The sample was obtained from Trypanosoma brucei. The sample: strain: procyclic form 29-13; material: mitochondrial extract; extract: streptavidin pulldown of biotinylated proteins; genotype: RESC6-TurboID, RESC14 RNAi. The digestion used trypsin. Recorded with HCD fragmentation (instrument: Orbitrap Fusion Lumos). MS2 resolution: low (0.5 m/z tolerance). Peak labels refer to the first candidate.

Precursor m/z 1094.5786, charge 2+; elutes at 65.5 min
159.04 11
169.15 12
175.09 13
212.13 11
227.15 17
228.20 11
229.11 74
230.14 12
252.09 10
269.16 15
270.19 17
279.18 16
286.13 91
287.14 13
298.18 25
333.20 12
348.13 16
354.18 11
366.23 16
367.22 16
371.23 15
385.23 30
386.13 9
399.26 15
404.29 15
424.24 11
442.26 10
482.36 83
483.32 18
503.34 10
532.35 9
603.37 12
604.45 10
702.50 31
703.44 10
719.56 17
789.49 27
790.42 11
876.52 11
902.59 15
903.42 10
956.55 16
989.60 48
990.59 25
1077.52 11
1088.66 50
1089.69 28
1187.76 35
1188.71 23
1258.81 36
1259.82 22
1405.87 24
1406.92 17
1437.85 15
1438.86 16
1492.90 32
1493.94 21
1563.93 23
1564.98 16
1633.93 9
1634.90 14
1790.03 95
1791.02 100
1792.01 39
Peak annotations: y18 iso1 (1791.02) | y18 (1790.03) | b3 (286.13) | b2 (229.11) | y11 (1088.66) | y10 (989.60) | y13 (1258.81) | y12 (1187.76) | y15 (1492.90) | y7 (702.50) | y11 iso1 (1089.69) | y8 (789.49) | y10 iso1 (990.59) | y14 (1405.87) | y12 iso1 (1188.71) | y16 (1563.93) | y13 iso1 (1259.82) | y15 iso1 (1493.94) | y14 iso1 (1406.92) | y16 iso1 (1564.98) | y9 (902.59) | b4 (399.26) | a4 (371.23) | b3-NH3 (269.16) | y1 (175.09) | b2-NH3 (212.13) | y8 iso1 (790.42) | y9 iso1 (903.42) | y7 iso1 (703.44)
Hits:
1. NNGLPEASFAVVSLSGAQSLAR (0.99)
Modifications: none
Monoisotopic mass: 2187.1284 Da
Precursor error: +6.5 ppm
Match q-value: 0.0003
Protein's organism: Trypanosoma brucei
Observed mass: 2187.143 Da